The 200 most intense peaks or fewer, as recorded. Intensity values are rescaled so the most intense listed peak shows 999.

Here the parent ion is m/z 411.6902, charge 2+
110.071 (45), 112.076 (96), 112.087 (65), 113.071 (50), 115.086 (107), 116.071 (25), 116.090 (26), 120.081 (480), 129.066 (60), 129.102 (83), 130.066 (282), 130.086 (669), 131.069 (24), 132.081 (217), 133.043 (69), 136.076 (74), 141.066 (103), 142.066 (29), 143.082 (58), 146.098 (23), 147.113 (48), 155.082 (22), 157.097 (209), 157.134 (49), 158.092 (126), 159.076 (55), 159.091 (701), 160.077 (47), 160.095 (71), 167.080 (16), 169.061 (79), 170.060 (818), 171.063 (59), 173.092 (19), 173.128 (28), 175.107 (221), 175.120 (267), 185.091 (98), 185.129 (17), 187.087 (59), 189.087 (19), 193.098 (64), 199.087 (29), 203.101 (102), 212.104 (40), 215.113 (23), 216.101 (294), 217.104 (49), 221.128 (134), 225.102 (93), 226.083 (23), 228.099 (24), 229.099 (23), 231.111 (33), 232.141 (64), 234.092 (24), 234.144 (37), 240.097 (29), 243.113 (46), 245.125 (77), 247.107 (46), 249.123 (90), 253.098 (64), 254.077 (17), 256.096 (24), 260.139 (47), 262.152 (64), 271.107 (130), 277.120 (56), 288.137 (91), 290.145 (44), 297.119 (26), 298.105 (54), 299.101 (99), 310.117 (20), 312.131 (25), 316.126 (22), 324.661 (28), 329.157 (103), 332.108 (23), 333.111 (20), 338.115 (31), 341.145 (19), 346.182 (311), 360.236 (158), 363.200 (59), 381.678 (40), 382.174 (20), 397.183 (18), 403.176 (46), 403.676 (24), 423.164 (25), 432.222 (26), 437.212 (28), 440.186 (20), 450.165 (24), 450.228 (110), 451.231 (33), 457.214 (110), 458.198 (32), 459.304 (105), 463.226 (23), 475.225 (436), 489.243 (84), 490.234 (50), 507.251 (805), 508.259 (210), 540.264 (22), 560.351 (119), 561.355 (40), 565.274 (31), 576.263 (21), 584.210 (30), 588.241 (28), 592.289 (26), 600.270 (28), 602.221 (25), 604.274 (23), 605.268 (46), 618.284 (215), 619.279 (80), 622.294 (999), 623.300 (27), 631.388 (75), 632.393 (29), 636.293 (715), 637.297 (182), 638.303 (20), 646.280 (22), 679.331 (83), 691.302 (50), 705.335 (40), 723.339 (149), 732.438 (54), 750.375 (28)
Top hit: WEGSTSR
Certainty: confident, 99%
Other possibilities: none found
Modified residues: none
Elemental formula: C34H51N11O13
Monoisotopic mass: 821.3668 Da
Intensity explained: 30%
Backbone bonds with an ion: 6 of 6
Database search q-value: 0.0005
From protein: Interleukin-18-binding protein (IL18BP, O95998)
Residues: 115-121
Species: Homo sapiens
Order not fixed by the main ion series: none
Peak assignments:
175.12: y1
262.15: y2
363.20: y3
450.23: y4
507.25: y5
636.29: y6
316.13: b2
158.09: y1-NH3
245.13: y2-NH3
432.22: y4-H2O
489.24: y5-H2O
490.23: y5-NH3
618.28: y6-H2O
619.28: y6-NH3
288.14: a2
403.18: p-NH3 2+
112.09: imm(R-NH3)
159.09: imm(W)
160.10: imm(W) 13C
403.68: p-NH3 2+ 13C
451.23: y4 13C
508.26: y5 13C
637.30: y6 13C
638.30: y6 13C2

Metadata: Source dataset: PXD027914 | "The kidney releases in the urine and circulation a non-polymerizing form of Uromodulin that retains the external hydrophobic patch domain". The specimen is from Homo sapiens. Conditions of this sample: material: urine; method: Orbitrap Exploris 480, FAIMS 3 compensation voltages, 180 min gradient. Digestion enzyme: trypsin. Fragmented using HCD.